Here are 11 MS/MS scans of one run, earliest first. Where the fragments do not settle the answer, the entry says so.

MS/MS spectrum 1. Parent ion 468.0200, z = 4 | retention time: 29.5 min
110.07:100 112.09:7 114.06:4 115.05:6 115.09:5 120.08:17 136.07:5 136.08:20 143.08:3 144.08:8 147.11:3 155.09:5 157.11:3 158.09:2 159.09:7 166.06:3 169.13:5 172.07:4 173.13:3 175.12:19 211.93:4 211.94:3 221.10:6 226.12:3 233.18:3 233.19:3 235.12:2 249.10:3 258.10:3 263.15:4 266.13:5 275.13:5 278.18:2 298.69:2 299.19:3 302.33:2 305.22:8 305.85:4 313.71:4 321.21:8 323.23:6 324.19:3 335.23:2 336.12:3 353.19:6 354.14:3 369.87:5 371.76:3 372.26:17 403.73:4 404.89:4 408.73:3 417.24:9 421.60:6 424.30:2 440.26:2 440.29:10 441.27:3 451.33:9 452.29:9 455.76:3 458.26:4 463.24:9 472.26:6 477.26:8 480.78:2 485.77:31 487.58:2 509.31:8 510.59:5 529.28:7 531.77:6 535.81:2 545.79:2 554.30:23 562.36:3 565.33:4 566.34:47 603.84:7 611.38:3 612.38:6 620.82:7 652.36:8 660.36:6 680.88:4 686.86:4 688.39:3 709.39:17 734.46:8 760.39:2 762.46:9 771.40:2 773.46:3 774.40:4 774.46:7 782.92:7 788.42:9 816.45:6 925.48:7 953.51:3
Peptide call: (+304.21)-FGGPVHHQAQR(+28.03)FR (favoured, 80%) or another sequence or form (outside chance, 20%)
Matched peaks: 175.12 y1 +R | 417.24 y6 2+ | 485.77 y7 2+ +H | 324.19 y7 3+ | 554.30 y8 2+ +H | 369.87 y8 3+ | 603.84 y9 2+ +V | 652.36 y10 2+ +P | 680.88 y11 2+ +G | 709.39 y12 2+ +G | 566.34 b3 +(+304.21)-FGG | 762.46 b5 +PV | 157.11 y1-H2O | 158.09 y1-NH3 | 688.39 y5-NH3 | 816.45 y6-NH3 | 408.73 y6-NH3 2+ | 953.51 y7-NH3 | 477.26 y7-NH3 2+ | 545.79 y8-NH3 2+ | 734.46 a5 | 266.13 HQ internal | 275.13 HH internal | 110.07 H immonium | 112.09 R-NH3 immonium | 120.08 F immonium

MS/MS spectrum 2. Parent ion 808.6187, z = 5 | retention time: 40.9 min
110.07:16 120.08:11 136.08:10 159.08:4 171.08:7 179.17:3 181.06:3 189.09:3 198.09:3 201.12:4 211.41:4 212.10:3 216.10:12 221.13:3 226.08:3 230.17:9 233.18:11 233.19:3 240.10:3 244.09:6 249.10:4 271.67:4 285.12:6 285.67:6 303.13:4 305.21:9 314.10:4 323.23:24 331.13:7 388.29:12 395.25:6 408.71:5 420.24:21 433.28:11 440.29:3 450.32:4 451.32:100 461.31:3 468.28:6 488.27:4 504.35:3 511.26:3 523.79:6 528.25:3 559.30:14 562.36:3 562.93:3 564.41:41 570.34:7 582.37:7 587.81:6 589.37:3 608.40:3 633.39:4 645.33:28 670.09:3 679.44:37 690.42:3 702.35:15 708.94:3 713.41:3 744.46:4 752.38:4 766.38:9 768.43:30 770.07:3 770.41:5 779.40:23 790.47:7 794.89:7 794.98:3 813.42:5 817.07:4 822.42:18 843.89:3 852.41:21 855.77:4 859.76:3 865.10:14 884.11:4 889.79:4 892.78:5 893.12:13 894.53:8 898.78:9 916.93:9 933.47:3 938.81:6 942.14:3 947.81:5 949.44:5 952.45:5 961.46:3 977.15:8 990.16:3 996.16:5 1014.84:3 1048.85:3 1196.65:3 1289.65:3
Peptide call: (+304.21)-DSRPSQAAGDNQGDEAK(+304.21)EQTFSGGTSQDIK(+304.21) picked at isotope +2 (probable, 90%) or (+304.21)-DSRPSQAAGDNQGDEAK(+304.21)EQ(+0.98)TFSGGTSQDIK(+304.21) picked at isotope +1 (outside chance, 10%)
Deamidation and a 13C precursor both add about 1 Da.
Chemical formula: C149[13C]21H273N43[15N]6O63
Calculated mass: 4036.0191 Da
Share of listed intensity explained: 60%
Bonds covered: 22 of 29
Organism: Mus musculus
Stretches of unproven order: S2-Q6, S22-G24, S26-Q27
Matched peaks (top candidate): 451.32 y1 +K(+304.21) | 564.41 y2 +I | 679.44 y3 +D | 894.53 y5 +SQ | 1196.65 y9 | 420.24 b1 +(+304.21)-D | 488.27 b6 2+ | 523.79 b7 2+ +A | 559.30 b8 2+ +A | 587.81 b9 2+ +G | 1289.65 b10 +D | 645.33 b10 2+ | 702.35 b11 2+ +N | 766.38 b12 2+ +Q | 794.89 b13 2+ +G | 852.41 b14 2+ +D | 916.93 b15 2+ +E | 952.45 b16 2+ +A | 779.40 b17 3+ +K(+304.21) | 822.42 b18 3+ +E | 865.10 b19 3+ +Q | 898.78 b20 3+ +T | 947.81 b21 3+ +F | 1014.84 b24 3+ +SGG | 790.47 y4-NH3 | 395.25 y4-H2O 2+ | 843.89 b14-NH3 2+ | 159.08 GT internal | 171.08 TS-H2O internal | 189.09 TS internal | 198.09 SQ-H2O internal | 216.10 SQ internal | 244.09 QD internal | 303.13 SGGT internal | 331.13 SQD internal | 504.35 AK(+304.21) internal | 562.36 K(+304.21)E internal | 633.39 EAK(+304.21) internal | 690.42 K(+304.21)EQ internal | 120.08 F immonium | 305.21 cleaved tag

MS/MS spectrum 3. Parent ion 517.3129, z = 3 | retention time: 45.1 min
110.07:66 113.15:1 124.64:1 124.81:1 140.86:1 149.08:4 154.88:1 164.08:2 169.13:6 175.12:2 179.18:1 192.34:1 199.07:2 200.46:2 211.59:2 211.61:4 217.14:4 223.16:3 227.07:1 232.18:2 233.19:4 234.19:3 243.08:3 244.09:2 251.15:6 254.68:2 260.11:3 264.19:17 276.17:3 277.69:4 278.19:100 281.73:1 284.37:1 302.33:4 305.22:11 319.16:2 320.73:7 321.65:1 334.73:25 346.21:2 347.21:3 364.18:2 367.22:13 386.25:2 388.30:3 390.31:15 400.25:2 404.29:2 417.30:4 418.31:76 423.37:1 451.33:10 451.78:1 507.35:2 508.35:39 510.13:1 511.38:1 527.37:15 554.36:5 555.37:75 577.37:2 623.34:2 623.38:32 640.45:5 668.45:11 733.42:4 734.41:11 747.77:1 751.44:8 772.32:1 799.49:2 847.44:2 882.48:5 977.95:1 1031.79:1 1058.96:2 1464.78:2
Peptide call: (+304.21)-IHLMQN(+0.98)GK(+304.21) (secure, 99%)
Chemical formula: C56[13C]14H118N14[15N]4O18S
Calculated mass: 1548.8943 Da
Share of listed intensity explained: 76%
Bonds covered: 7 of 7
Stretches of unproven order: none
Matched peaks: 451.33 y1 +K(+304.21) | 508.35 y2 +G | 254.68 y2 2+ | 623.38 y3 +N(+0.98) | 751.44 y4 +Q | 882.48 y5 +M | 418.31 b1 +(+304.21)-I | 555.37 b2 +H | 278.19 b2 2+ | 668.45 b3 +L | 334.73 b3 2+ | 799.49 b4 +M | 400.25 b4 2+ | 734.41 y4-NH3 | 390.31 a1 | 527.37 a2 | 640.45 a3 | 223.16 HL-CO internal | 244.09 QN(+0.98) internal | 251.15 HL internal | 260.11 MQ internal | 110.07 H immonium

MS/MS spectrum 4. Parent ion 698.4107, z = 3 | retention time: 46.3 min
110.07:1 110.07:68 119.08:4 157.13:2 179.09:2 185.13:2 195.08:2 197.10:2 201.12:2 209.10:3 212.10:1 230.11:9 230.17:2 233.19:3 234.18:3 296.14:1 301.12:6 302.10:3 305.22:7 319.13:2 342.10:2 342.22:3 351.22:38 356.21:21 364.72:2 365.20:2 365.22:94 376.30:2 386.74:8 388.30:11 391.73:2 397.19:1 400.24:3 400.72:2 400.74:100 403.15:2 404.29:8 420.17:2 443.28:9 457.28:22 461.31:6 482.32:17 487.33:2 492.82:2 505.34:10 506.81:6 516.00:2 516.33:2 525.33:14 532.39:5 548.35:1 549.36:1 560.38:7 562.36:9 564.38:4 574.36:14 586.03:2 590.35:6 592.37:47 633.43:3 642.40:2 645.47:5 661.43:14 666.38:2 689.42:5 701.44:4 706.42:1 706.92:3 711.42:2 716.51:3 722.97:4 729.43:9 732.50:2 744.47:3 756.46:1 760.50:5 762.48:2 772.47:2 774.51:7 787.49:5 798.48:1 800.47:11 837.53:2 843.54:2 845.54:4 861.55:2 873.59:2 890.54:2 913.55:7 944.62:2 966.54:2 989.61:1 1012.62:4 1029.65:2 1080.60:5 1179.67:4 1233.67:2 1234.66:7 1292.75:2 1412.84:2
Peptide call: (+304.21)-VTSHAIVK(+304.21)EVTQGD picked at isotope +1 (secure, 99%)
Chemical formula: C79[13C]14H156N20[15N]4O29
Calculated mass: 2091.1821 Da
Share of listed intensity explained: 71%
Bonds covered: 11 of 13
Organism: Mus musculus
Stretches of unproven order: Q12-D14
Matched peaks: 319.13 y3 +QGD | 420.17 y4 +T | 1080.60 y7 +K(+304.21)EV | 1179.67 y8 +V | 1292.75 y9 +I | 404.29 b1 +(+304.21)-V | 505.34 b2 +T | 592.37 b3 +S | 729.43 b4 +H | 365.22 b4 2+ | 800.47 b5 +A | 400.74 b5 2+ | 913.55 b6 +I | 457.28 b6 2+ | 1012.62 b7 +V | 506.81 b7 2+ | 722.97 b8 2+ +K(+304.21) | 787.49 b9 2+ +E | 301.12 y3-H2O | 302.10 y3-NH3 | 403.15 y4-NH3 | 487.33 b2-H2O | 574.36 b3-H2O | 711.42 b4-H2O | 356.21 b4-H2O 2+ | 391.73 b5-H2O 2+ | 376.30 a1 | 564.38 a3 | 701.44 a4 | 772.47 a5 | 157.13 AI-CO internal | 185.13 AI internal | 201.12 VT internal | 209.10 HA internal | 212.10 TQ-H2O internal | 230.11 TQ internal | 296.14 SHA internal | 397.19 TSHA internal | 532.39 VK(+304.21) internal | 562.36 K(+304.21)E internal | 645.47 IVK(+304.21) internal | 661.43 VK(+304.21)E internal | 716.51 AIVK(+304.21) internal | 760.50 VK(+304.21)EV internal | 762.48 K(+304.21)EVT internal | 774.51 IVK(+304.21)E internal | 110.07 H immonium

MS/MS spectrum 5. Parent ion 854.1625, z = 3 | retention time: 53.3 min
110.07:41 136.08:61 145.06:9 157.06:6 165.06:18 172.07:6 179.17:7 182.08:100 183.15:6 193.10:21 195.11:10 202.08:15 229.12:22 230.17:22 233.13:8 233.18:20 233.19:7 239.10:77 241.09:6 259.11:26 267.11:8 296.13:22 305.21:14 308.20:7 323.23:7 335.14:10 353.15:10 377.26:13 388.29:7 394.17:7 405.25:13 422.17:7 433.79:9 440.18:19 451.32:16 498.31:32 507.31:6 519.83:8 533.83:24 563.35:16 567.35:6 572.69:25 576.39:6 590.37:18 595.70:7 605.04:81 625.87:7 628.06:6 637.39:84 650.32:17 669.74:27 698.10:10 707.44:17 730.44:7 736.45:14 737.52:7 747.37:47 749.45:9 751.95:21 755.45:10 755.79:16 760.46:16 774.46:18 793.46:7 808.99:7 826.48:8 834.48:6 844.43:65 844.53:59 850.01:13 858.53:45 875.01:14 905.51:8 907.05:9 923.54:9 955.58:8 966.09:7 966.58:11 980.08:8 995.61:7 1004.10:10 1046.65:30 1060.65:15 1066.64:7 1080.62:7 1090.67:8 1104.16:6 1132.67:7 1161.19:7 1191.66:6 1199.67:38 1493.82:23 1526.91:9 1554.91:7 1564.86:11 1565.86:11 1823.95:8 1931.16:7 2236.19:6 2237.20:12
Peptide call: none found

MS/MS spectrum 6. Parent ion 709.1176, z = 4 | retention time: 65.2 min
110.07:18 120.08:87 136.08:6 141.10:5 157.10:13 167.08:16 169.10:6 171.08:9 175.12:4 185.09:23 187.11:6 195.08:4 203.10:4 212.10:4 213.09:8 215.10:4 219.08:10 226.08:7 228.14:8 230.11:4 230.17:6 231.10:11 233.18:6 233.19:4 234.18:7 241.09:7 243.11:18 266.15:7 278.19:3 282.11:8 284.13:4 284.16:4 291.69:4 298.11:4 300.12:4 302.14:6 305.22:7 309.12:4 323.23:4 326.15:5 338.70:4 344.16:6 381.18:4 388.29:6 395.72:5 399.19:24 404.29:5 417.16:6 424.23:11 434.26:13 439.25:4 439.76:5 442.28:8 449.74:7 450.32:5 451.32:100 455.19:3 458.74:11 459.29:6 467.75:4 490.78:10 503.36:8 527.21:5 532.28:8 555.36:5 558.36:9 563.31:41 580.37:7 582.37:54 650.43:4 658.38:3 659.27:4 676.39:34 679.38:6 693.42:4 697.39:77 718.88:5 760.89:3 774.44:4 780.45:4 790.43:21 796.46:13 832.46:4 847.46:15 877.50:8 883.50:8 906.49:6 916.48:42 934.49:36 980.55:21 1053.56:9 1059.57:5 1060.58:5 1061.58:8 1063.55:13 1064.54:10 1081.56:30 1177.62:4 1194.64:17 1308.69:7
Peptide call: (+304.21)-EELNGSFLNQTEADPSVDMK(+304.21) picked at isotope +1 (secure, 98%)
Chemical formula: C109[13C]14H196N26[15N]4O43S
Calculated mass: 2831.4144 Da
Share of listed intensity explained: 75%
Bonds covered: 15 of 19
Organism: Mus musculus
Stretches of unproven order: Q10-D14
Matched peaks: 451.32 y1 +K(+304.21) | 582.37 y2 +M | 291.69 y2 2+ | 697.39 y3 +D | 796.46 y4 +V | 883.50 y5 +S | 980.55 y6 +P | 490.78 y6 2+ | 434.26 b1 +(+304.21)-E | 563.31 b2 +E | 676.39 b3 +L | 790.43 b4 +N | 847.46 b5 +G | 934.49 b6 +S | 1081.56 b7 +F | 1194.64 b8 +L | 1308.69 b9 +N | 679.38 y3-H2O | 658.38 b3-H2O | 916.48 b6-H2O | 1063.55 b7-H2O | 1064.54 b7-NH3 | 1177.62 b8-NH3 | 906.49 a6 | 1053.56 a7 | 157.10 PS-CO internal | 167.08 PS-H2O internal | 169.10 SV-H2O internal | 185.09 PS internal | 187.11 SV internal | 203.10 TE-CO internal | 212.10 QT-H2O internal | 213.09 DP internal | 215.10 VD internal | 228.14 LN internal | 230.11 QT internal | 231.10 TE internal | 243.11 NQ internal | 266.15 PSV-H2O internal | 282.11 DPS-H2O internal | 284.13 ADP internal | 284.16 PSV internal | 300.12 DPS internal | 302.14 TEA internal | 326.15 NQT-H2O internal | 344.16 NQT internal | 399.19 DPSV internal | 417.16 TEAD internal | 120.08 F immonium | 305.22 cleaved tag

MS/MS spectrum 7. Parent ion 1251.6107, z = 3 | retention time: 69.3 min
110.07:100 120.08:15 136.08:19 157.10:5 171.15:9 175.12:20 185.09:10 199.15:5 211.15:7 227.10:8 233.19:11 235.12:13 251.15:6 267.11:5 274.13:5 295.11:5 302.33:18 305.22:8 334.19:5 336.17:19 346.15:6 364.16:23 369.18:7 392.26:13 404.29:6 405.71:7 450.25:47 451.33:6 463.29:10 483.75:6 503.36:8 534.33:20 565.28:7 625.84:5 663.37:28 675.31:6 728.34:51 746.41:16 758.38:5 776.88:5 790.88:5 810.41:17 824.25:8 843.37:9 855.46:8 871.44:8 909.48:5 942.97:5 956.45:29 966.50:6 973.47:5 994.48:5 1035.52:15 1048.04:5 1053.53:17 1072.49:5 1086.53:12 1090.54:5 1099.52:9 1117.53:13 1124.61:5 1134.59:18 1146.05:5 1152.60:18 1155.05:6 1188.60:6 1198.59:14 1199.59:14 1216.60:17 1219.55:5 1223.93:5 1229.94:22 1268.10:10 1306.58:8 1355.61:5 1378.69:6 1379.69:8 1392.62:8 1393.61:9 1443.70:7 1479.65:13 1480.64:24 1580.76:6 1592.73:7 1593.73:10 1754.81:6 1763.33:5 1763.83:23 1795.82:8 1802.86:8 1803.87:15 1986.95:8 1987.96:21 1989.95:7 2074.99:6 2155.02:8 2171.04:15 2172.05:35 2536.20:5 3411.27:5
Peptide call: (+304.21)-SAAEM(+15.99)YGSVPEHPSPSPLLSSSFDLDYDFQR picked at isotope +3 (secure, 99%)
Chemical formula: C160[13C]7H246N38[15N]2O56S
Calculated mass: 3748.7528 Da
Share of listed intensity explained: 66%
Bonds covered: 19 of 30
Organism: Mus musculus
Stretches of unproven order: S1-A2, G7-S8, P10-H12, P13-S14, P15-S16, P17-L18, S21-D24, F29-Q30
Matched peaks: 175.12 y1 +R | 450.25 y3 +FQ | 565.28 y4 +D | 728.34 y5 +Y | 843.37 y6 +D | 956.45 y7 +L | 1392.62 y11 | 1479.65 y12 +S | 1592.73 y13 +L | 1802.86 y15 +PL | 1986.95 y17 +PS | 2171.04 y19 +PS | 463.29 b2 +(+304.21)-SA | 534.33 b3 +A | 663.37 b4 +E | 810.41 b5 +M(+15.99) | 973.47 b6 +Y | 1117.53 b8 +GS | 1216.60 b9 +V | 1763.83 b14 | 1146.05 y20-NH3 2+ | 746.41 b5-CH4SO | 966.50 b7-CH4SO | 1099.52 b8-H2O | 1152.60 b9-CH4SO | 1198.59 b9-H2O | 1378.69 b11-CH4SO | 1188.60 a9 | 157.10 PS-CO internal | 185.09 PS internal | 211.15 PL internal | 227.10 PE internal | 235.12 HP internal | 267.11 EH internal | 346.15 PEH-H2O internal | 364.16 PEH internal | 369.18 PSPS internal | 110.07 H immonium | 120.08 F immonium | 136.08 Y immonium | 1199.59 b9-H2O isotope | 1379.69 b11-CH4SO isotope | 1393.61 y11 isotope | 1480.64 y12 isotope | 1593.73 y13 isotope | 1803.87 y15 isotope | 1987.96 y17 isotope | 2172.05 y19 isotope

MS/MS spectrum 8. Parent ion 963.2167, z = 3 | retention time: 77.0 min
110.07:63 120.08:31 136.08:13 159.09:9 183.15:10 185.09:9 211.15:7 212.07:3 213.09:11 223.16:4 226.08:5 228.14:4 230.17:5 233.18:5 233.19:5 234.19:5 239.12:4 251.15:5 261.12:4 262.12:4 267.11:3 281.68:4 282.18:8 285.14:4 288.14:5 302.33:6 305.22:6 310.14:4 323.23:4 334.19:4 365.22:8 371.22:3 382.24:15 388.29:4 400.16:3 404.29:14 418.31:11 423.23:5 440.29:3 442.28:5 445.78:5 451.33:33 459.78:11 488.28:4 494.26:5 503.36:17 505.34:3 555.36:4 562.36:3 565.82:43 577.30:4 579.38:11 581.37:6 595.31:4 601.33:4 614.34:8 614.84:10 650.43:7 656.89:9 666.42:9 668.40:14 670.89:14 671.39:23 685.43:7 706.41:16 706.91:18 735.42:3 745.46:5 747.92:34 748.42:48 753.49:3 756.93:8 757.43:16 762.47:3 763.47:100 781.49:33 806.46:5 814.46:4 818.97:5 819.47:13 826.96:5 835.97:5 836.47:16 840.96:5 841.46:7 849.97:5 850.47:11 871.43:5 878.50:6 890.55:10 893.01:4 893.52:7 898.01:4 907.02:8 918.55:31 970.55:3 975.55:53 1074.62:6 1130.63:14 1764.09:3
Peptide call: (+304.21)-LYSLHPDPIATWLVPDPSQK(+304.21) picked at isotope +2 (secure, 99%)
Chemical formula: C123[13C]14H211N27[15N]4O36
Calculated mass: 2884.5984 Da
Share of listed intensity explained: 73%
Bonds covered: 18 of 19
Organism: Mus musculus
Stretches of unproven order: P6-D7
Matched peaks: 451.33 y1 +K(+304.21) | 579.38 y2 +Q | 666.42 y3 +S | 763.47 y4 +P | 382.24 y4 2+ | 878.50 y5 +D | 975.55 y6 +P | 488.28 y6 2+ | 1074.62 y7 +V | 418.31 b1 +(+304.21)-L | 581.37 b2 +Y | 668.40 b3 +S | 781.49 b4 +L | 918.55 b5 +H | 459.78 b5 2+ | 1130.63 b7 +PD | 565.82 b7 2+ | 614.34 b8 2+ +P | 670.89 b9 2+ +I | 706.41 b10 2+ +A | 756.93 b11 2+ +T | 849.97 b12 2+ +W | 562.36 y2-NH3 | 281.68 y2-NH3 2+ | 745.46 y4-H2O | 747.92 b11-H2O 2+ | 840.96 b12-H2O 2+ | 753.49 a4 | 890.55 a5 | 183.15 PI-CO internal | 185.09 PS internal | 211.15 PI internal | 213.09 PD internal | 223.16 LH-CO internal | 251.15 LH internal | 282.18 PIA internal | 288.14 TW internal | 310.14 PDP internal | 423.23 PDPI internal | 494.26 PDPIA internal | 595.31 PDPIAT internal | 110.07 H immonium | 136.08 Y immonium | 159.09 W immonium | 614.84 b8 2+ isotope | 671.39 b9 2+ isotope | 706.91 b10 2+ isotope | 748.42 b11-H2O 2+ isotope | 757.43 b11 2+ isotope | 841.46 b12-H2O 2+ isotope | 850.47 b12 2+ isotope

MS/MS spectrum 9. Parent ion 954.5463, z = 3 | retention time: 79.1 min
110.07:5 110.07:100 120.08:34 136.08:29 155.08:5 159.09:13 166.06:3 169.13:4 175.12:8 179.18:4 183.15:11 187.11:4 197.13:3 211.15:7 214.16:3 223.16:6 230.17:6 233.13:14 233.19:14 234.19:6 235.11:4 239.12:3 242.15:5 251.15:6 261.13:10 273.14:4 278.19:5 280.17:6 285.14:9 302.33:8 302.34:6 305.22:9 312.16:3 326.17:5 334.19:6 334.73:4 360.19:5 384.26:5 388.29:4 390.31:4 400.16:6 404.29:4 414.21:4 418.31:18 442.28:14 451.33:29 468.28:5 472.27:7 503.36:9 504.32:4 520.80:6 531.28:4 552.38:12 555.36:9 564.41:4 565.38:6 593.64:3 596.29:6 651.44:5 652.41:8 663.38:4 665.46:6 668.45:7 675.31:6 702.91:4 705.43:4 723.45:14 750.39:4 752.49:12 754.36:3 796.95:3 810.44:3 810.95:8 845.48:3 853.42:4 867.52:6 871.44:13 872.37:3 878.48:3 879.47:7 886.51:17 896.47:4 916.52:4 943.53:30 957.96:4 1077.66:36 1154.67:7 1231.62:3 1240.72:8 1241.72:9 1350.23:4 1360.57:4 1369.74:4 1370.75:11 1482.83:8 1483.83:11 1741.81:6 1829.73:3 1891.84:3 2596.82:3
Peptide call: (+304.21)-LFSAYGPLSELHYPIDSLTK(+304.21) picked at isotope +2 (secure, 99%)
Chemical formula: C122[13C]14H209N25[15N]4O37
Calculated mass: 2858.5715 Da
Share of listed intensity explained: 58%
Bonds covered: 15 of 19
Organism: Mus musculus
Stretches of unproven order: P7-E10, P14-I15
Matched peaks: 451.33 y1 +K(+304.21) | 552.38 y2 +T | 665.46 y3 +L | 752.49 y4 +S | 867.52 y5 +D | 1077.66 y7 +PI | 1240.72 y8 +Y | 418.31 b1 +(+304.21)-L | 565.38 b2 +F | 652.41 b3 +S | 723.45 b4 +A | 886.51 b5 +Y | 943.53 b6 +G | 1369.74 b10 | 1482.83 b11 +L | 810.44 b12 2+ +H | 845.48 y12-NH3 2+ | 705.43 b4-H2O | 390.31 a1 | 155.08 GP internal | 183.15 PL-CO internal | 211.15 PL internal | 223.16 LH-CO internal | 233.13 YP-CO internal | 235.11 FS internal | 251.15 LH internal | 261.13 YP internal | 110.07 H immonium | 120.08 F immonium | 136.08 Y immonium | 810.95 b12 2+ isotope | 1241.72 y8 isotope | 1370.75 b10 isotope | 1483.83 b11 isotope

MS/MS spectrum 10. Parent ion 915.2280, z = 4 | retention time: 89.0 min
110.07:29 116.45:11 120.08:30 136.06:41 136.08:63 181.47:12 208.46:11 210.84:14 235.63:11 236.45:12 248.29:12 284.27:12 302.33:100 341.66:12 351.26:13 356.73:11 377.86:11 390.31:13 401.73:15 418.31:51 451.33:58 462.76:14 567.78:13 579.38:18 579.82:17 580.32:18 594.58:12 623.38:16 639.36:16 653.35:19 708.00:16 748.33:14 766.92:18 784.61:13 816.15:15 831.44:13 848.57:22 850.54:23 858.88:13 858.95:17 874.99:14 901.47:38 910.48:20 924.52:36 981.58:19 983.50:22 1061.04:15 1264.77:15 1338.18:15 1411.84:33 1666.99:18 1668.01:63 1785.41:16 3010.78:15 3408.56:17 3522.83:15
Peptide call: (+304.21)-GVFHGIENFINEASYMSILGM(+15.99)TPGFGDK(+304.21) picked at isotope +2 (uncertain, 55%) or (+304.21)-GVFHGIENFINEASYM(+15.99)SILGMTPGFGDK(+304.21) picked at isotope +2 (outside chance, 35%)
The peaks do not settle the modification site.
Organism: Mus musculus
Matched peaks (top candidate): 451.33 y1 +K(+304.21) | 623.38 y3 +GD | 924.52 y6 +PGF | 462.76 y6 2+ | 401.73 b5 2+ | 579.82 b8 2+ +IEN | 653.35 b9 2+ +F | 766.92 b11 2+ +IN | 831.44 b12 2+ +E | 910.48 b14 2+ +AS | 901.47 b14-H2O 2+ | 983.50 b15-NH3 2+ | 110.07 H immonium | 120.08 F immonium | 136.08 Y immonium | 580.32 b8 2+ isotope

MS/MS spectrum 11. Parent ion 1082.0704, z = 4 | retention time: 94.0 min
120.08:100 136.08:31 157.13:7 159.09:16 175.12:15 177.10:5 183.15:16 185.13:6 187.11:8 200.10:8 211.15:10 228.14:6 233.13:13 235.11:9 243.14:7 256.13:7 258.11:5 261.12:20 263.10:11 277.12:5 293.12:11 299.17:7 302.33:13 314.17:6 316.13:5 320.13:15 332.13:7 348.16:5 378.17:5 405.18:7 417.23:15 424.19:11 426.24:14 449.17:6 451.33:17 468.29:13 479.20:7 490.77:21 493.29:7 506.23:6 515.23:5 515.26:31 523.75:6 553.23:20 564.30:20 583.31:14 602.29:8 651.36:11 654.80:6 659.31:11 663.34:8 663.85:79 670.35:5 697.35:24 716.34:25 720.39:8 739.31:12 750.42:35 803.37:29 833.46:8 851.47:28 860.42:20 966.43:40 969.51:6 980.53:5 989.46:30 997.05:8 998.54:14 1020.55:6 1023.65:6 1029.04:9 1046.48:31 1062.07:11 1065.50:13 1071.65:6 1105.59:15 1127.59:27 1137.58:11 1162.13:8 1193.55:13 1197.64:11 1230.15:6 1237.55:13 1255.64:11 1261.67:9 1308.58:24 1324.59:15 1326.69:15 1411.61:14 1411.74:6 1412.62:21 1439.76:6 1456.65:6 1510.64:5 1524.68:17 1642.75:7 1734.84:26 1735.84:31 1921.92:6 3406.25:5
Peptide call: (+304.21)-GMGTVTFEQAIEAVQAISM(+15.99)FN(+0.98)GQFLFDRPMHVK(+304.21) (uncertain, 40%) or (+304.21)-GMGTVTFEQAIEAVQAISMFN(+0.98)GQFLFDRPM(+15.99)HVK(+304.21) (outside chance, 35%) or another sequence or form (outside chance, 25%)
The peaks do not settle the modification site.
Matched peaks (top candidate): 451.33 y1 +K(+304.21) | 1071.65 y6 | 1230.15 y18 2+ | 493.29 b2 +(+304.21)-GM | 651.36 b4 +GT | 750.42 b5 +V | 851.47 b6 +T | 998.54 b7 +F | 1127.59 b8 +E | 1255.64 b9 +Q | 1326.69 b10 +A | 1439.76 b11 +I | 833.46 b6-H2O | 980.53 b7-H2O | 299.17 AVQ internal | 314.17 AIE internal | 320.13 FN(+0.98)G internal | 378.17 TFE internal | 405.18 FEQ internal | 506.23 TFEQ internal | 120.08 F immonium

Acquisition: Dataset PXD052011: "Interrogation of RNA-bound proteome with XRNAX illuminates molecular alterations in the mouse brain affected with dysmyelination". Sampled organism(s): Mus musculus. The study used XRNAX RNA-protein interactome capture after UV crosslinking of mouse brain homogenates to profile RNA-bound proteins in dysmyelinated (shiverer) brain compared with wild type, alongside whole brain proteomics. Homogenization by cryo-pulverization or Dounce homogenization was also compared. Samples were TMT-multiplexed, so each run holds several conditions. The sample: material: whole brain. The sample was digested using trypsin. Instrument: Q Exactive HF-X; fragmentation: HCD.